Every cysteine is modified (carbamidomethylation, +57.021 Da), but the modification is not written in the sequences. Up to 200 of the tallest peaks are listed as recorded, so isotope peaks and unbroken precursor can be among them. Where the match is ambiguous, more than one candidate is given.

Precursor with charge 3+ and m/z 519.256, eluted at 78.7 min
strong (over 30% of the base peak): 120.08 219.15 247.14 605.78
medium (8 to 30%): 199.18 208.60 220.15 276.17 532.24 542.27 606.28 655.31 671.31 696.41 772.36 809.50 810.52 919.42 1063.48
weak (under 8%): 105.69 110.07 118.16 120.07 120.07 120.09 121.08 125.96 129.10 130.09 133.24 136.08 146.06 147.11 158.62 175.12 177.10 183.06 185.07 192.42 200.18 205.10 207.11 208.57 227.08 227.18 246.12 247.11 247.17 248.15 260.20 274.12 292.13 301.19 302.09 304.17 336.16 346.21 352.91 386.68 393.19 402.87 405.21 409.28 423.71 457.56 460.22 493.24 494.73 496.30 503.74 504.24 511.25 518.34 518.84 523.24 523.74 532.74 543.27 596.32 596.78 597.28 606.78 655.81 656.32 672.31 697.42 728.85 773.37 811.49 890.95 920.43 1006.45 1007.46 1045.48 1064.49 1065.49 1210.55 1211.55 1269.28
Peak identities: H immonium = 110.07 | F immonium = 120.08 | F immonium isotope = 121.08 | y1 = 175.12 | FG-CO internal = 177.10 | FG internal = 205.10 | a2 = 219.15 | a2 isotope = 220.15 | b2 = 247.14 | b2 isotope = 248.15 | FGS-H2O internal = 274.12 | y2 = 276.17 | FGS internal = 292.13 | VFG internal = 304.17 | y5(2+) = 336.16 | b3 = 346.21 | y6(2+) = 386.68 | y3 = 405.21 | y7(2+) = 460.22 | y8-H2O(2+) = 494.73 | y8(2+) = 503.74 | y8(2+) isotope = 504.24 | y9-H2O(2+) = 523.24 | y9-H2O(2+) isotope = 523.74 | y9(2+) = 532.24 | y9(2+) isotope = 532.74 | y4 = 542.27 | y4 isotope = 543.27 | y10-H2O(2+) = 596.78 | y10-H2O(2+) isotope = 597.28 | y10(2+) = 605.78 | y10(2+) isotope = 606.28 | y10(2+) 2nd isotope = 606.78 | y11(2+) = 655.31 | y11(2+) isotope = 655.81 | y5 = 671.31 | y5 isotope = 672.31 | y12(2+) = 728.85 | y6 = 772.36 | y6 isotope = 773.37 | y7 = 919.42 | y7 isotope = 920.43 | y8 = 1006.45 | y8 isotope = 1007.46 | y9-H2O = 1045.48 | y9 = 1063.48 | y9 isotope = 1064.49 | y9 2nd isotope = 1065.49 | y10 = 1210.55 | y10 isotope = 1211.55
Ranked matches:
1. VFVFGSFTEHETR [0.99]
Mods: none; Calculated mass: 1554.7467 Da; Explained intensity: 80%; Bonds covered: 12 of 12; Order not shown by the fragments: none

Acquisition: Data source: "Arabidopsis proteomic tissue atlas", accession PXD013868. Material from Arabidopsis thaliana was analysed. Experimental condition: strain: Columbia-0; genotype: wild type. Digestion enzyme: trypsin. The fragmentation method was HCD, and the measurements were made on Q Exactive HF.